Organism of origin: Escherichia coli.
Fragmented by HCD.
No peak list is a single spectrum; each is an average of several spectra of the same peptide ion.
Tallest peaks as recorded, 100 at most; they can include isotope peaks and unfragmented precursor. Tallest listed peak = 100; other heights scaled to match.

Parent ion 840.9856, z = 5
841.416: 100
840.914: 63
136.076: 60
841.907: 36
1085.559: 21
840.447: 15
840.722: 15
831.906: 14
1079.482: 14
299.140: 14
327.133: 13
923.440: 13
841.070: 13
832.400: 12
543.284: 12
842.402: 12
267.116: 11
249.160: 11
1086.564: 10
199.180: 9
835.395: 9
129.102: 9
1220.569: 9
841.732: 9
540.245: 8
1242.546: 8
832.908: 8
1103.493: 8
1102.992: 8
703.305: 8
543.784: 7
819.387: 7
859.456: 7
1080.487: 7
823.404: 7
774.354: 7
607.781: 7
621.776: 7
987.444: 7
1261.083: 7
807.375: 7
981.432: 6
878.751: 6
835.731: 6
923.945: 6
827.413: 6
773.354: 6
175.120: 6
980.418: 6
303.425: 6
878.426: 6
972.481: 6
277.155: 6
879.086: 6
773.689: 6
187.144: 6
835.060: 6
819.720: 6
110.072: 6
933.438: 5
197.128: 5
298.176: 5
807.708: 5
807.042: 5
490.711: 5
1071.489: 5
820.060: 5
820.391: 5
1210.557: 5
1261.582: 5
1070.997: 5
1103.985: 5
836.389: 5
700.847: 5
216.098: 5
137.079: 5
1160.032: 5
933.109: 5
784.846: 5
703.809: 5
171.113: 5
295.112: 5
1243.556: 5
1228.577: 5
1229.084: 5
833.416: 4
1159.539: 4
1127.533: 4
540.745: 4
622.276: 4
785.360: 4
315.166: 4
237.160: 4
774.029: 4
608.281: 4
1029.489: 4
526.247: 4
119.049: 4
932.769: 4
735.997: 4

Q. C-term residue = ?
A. It is lysine (K).

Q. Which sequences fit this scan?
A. MYGEKQENVYYYITTLNENYHM(ox)PAM(ox)PEGAEEGIRK [very strong, 99%]

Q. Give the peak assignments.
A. y4^2+ 237.160, y8 859.456, y10 1085.559, y10^2+ 543.284, y13^2+ 700.847, y14^2+ 774.354, y17^2+ 981.432, y19^2+ 1102.992, y20^2+ 1159.539, y20^3+ 773.354, y21^3+ 807.042, y23^3+ 878.426, y24^3+ 932.769, b2 295.112, b8 980.418, b8^2+ 490.711, b9 1079.482, b9^2+ 540.245, b10 1242.546, b10^2+ 621.776, b11^2+ 703.305, b12^2+ 784.846, y1-H2O 129.102, y19-CH4SO^2+ 1070.997, y20-CH4SO^2+ 1127.533, a2 267.116, internal GI 171.113, internal YI-CO 249.160, internal YI 277.155, internal YY-CO 299.140, internal GEK 315.166, internal YY 327.133, imm. H 110.072, imm. Y 136.076, imm. Y isotope 137.079, b9^2+ isotope 540.745, y10^2+ isotope 543.784, b10^2+ isotope 622.276, b11^2+ isotope 703.809, y20^3+ isotope 773.689, y20^3+ 2nd isotope 774.029, b12^2+ isotope 785.360, y21^3+ isotope 807.375, y21^3+ 2nd isotope 807.708, y23^3+ isotope 878.751, y23^3+ 2nd isotope 879.086, y24^3+ isotope 933.109, y24^3+ 2nd isotope 933.438, y19-CH4SO^2+ isotope 1071.489, b9 isotope 1080.487, y10 isotope 1086.564, y19^2+ isotope 1103.493, y19^2+ 2nd isotope 1103.985, y20^2+ isotope 1160.032, b10 isotope 1243.556

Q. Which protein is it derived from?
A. Pyruvate dehydrogenase E1 component (aceE, P0AFG8), residues 678 to 712.

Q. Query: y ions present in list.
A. y4, y8, y10, y13, y14, y17, y19, y20, y21, y23 and y24.

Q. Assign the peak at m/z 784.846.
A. The ion b12^2+ accounts for m/z 784.846: the first 12 residues (MYGEKQENVYYY), charge 2+.